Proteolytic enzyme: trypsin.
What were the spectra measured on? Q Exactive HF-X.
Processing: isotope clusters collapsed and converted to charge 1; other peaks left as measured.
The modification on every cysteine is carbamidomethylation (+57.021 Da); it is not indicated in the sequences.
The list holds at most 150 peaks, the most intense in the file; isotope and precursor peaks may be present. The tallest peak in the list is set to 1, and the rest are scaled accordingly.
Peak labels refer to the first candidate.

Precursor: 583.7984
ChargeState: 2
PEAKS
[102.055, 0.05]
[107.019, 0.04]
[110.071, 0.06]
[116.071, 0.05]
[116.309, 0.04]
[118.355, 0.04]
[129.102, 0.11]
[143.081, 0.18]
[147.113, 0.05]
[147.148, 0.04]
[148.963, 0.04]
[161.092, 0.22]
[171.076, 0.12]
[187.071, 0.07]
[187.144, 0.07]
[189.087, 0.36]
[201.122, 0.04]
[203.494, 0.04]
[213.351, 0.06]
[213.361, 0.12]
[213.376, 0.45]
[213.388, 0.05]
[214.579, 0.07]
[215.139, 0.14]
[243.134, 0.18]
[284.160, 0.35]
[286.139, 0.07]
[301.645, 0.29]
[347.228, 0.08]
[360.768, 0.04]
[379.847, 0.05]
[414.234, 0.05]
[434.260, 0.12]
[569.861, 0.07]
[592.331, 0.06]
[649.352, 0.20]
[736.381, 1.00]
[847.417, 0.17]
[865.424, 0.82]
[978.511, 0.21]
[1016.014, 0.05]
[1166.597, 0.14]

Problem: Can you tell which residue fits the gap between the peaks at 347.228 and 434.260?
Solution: The separation is 87.032, consistent with serine (S) at residue mass 87.032.

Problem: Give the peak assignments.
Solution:
  102.055 Imm-E
  129.102 y_1-18
  147.113 y_1
  161.092 a_2
  171.076 b_2-18
  187.144 internal-TI-28
  189.087 b_2
  201.122 internal-TV
  215.139 internal-TI
  243.134 internal-IE
  284.160 b_3-18
  347.228 y_3
  434.260 y_4
  592.331 y_6
  649.352 y_7
  736.381 y_8
  847.417 y_9-18
  865.424 y_9
  978.511 y_10

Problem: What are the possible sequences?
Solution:
- STIESGGTSTVK (0.99)

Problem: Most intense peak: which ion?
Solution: The signal at m/z 736.381 is annotated y_8: the last 8 residues (SGGTSTVK), charge 1+.

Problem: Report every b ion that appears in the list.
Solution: b2.

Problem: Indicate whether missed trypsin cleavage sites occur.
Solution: No missed cleavages.